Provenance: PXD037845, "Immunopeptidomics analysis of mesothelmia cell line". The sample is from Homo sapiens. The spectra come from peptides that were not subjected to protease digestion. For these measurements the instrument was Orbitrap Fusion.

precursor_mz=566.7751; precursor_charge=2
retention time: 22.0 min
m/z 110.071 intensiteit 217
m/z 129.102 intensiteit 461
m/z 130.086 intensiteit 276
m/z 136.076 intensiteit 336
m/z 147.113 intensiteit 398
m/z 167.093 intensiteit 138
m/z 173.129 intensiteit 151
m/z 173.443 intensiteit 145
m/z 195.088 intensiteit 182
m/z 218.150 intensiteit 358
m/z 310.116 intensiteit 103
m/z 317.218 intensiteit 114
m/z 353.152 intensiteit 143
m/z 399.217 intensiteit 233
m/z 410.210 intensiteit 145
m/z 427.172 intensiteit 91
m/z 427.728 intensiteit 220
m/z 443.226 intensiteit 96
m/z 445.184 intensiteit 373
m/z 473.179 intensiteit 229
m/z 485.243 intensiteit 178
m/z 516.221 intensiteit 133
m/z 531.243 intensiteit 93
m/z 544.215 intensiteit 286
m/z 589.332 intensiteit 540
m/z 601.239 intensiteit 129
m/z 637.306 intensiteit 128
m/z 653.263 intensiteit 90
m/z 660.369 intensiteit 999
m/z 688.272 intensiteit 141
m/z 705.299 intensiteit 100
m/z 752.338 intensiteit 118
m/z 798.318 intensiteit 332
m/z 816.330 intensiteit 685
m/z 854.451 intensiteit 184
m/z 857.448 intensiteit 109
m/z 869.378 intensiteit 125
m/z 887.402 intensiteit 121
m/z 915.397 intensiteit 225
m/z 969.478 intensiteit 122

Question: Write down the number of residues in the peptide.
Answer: It has 11 residues.

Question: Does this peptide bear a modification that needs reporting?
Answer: Modifications to report: none.

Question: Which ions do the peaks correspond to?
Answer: y1 +K at 147.113 | y2 +A at 218.150 | y3 +V at 317.218 | y6 +GSQ at 589.332 | y7 +A at 660.369 | y8(2+) +H at 399.217 | y9 +G at 854.451 | y9(2+) at 427.728 | y10 +D at 969.478 | y10(2+) at 485.243 | b4 at 473.179 | b5 +A at 544.215 | b6 +G at 601.239 | b7 +S at 688.272 | b8 +Q at 816.330 | b9 +V at 915.397 | y1-H2O at 129.102 | y1-NH3 at 130.086 | b8-H2O at 798.318 | a4 at 445.184 | a5 at 516.221 | a9 at 887.402 | int(GH-CO) at 167.093 | int(GH) at 195.088 | int(DGH) at 310.116 | immonium H at 110.071 | immonium Y at 136.076

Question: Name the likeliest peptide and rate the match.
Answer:
  YDGHAGSQVAK - 99%